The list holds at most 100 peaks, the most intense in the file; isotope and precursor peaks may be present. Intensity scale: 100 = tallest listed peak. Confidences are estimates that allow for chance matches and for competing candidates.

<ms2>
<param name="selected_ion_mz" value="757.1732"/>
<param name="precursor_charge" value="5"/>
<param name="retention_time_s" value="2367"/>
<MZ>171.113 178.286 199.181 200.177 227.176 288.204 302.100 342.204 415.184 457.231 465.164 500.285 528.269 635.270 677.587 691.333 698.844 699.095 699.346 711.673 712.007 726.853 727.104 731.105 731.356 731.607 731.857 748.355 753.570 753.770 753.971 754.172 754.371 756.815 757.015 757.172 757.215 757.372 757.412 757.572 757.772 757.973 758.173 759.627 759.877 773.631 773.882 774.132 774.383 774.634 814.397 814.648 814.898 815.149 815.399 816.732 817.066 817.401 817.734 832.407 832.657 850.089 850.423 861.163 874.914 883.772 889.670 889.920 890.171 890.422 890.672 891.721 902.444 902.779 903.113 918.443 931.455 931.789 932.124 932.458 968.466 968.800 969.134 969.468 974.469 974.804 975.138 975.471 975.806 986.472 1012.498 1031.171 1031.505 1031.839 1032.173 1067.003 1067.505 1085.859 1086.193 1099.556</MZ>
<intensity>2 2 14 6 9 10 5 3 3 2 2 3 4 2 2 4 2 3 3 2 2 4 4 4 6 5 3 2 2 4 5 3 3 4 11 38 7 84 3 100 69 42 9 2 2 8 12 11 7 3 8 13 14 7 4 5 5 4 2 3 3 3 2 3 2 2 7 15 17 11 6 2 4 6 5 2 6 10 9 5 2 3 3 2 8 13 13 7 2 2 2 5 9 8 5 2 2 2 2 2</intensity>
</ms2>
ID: LLDDAYGIESGTVTTIHSAMHDQQVIDAYHPDLR
Est. probability: 0.99
Modifications: none; Calculated mass: 3780.8054 Da; Precursor mass error: +6.4 ppm; Intensity explained: 63%; Bonds covered: 15 of 33; Protein: D-erythrose-4-phosphate dehydrogenase (epd, P0A9B8); Protein positions: 166-199; Protein's organism: Escherichia coli; Measured neutral mass: 3780.830 Da; Order taken from the database: G11-V13, T14-I16, H17-V25, D27-H30, P31-D32, L33-R34
Ion assignments:
- 199.181: a2
- 227.176: b2
- 288.204: y2
- 302.100: int. DDA
- 342.204: b3
- 415.184: int. LDDA
- 457.231: b4
- 465.164: int. DDAY
- 500.285: y4
- 528.269: b5
- 691.333: b6
- 711.673: y18³⁺
- 712.007: y18³⁺+i
- 748.355: b7
- 753.570: precursor-H2O⁵⁺
- 753.770: precursor-NH3⁵⁺
- 753.971: precursor-NH3⁵⁺+i
- 754.172: precursor-NH3⁵⁺+2i
- 754.371: precursor-NH3⁵⁺+3i
- 757.172: precursor⁵⁺
- 757.372: precursor⁵⁺+i
- 757.572: precursor⁵⁺+2i
- 757.772: precursor⁵⁺+3i
- 816.732: y21³⁺
- 817.066: y21³⁺+i
- 817.401: y21³⁺+2i
- 817.734: y21³⁺+3i
- 902.444: y24³⁺
- 902.779: y24³⁺+i
- 903.113: y24³⁺+2i
- 931.455: y25³⁺
- 931.789: y25³⁺+i
- 932.124: y25³⁺+2i
- 932.458: y25³⁺+3i
- 968.466: y8-H2O
- 969.468: y8-H2O+i
- 974.469: y26³⁺
- 974.804: y26³⁺+i
- 975.138: y26³⁺+2i
- 975.471: y26³⁺+3i
- 986.472: y8
- 1031.171: y28³⁺
- 1031.505: y28³⁺+i
- 1031.839: y28³⁺+2i
- 1032.173: y28³⁺+3i
- 1067.003: y18²⁺
- 1067.505: y18²⁺+i
- 1099.556: y9

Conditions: Species: Escherichia coli. Sample details: fraction: peptide SEC fraction 5. The peptides result from digestion with trypsin. The mass spectrometer used was Orbitrap Fusion Lumos, with HCD as the fragmentation method.